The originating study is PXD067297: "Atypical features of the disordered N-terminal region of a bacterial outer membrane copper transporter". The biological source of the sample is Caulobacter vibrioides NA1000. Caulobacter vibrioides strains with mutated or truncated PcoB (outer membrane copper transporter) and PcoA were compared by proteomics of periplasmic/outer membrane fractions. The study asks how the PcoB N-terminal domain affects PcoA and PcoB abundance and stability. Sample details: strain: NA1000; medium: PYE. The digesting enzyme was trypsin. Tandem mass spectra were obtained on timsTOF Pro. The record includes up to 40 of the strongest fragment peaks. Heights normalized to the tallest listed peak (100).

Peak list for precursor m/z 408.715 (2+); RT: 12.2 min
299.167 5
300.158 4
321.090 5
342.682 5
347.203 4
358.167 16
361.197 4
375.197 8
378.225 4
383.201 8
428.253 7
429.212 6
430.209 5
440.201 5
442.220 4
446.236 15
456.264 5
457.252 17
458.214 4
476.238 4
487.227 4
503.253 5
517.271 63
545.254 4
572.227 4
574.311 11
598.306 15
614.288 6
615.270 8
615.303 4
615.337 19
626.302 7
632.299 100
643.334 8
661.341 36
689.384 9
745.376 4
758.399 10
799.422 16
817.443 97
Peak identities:
y3 +AER: 375.20
y4 +A: 446.24
y5 +A: 517.27
y6 +D: 632.30
y7 +L: 745.38
b3 +ALD: 300.16
y3-NH3: 358.17
y4-NH3: 429.21
y6-H2O: 614.29
y6-NH3: 615.27
Proposed sequence: ALDAAAER, 99%
PTMs: none; Calculated monoisotopic mass: 815.4137 Da; Explained intensity: 41%; Backbone bonds with an ion: 5 of 7; Source protein: Cell division protein ZapA (zapA, A0A0H3CCW6); Organism: Caulobacter vibrioides; Order not shown by the fragments: A6-R8
Further peaks fit a co-eluting peptide: RSVGGWR [z=2] - y2 361.20, b5 457.25, y5 574.31, b6 643.33, y6 661.34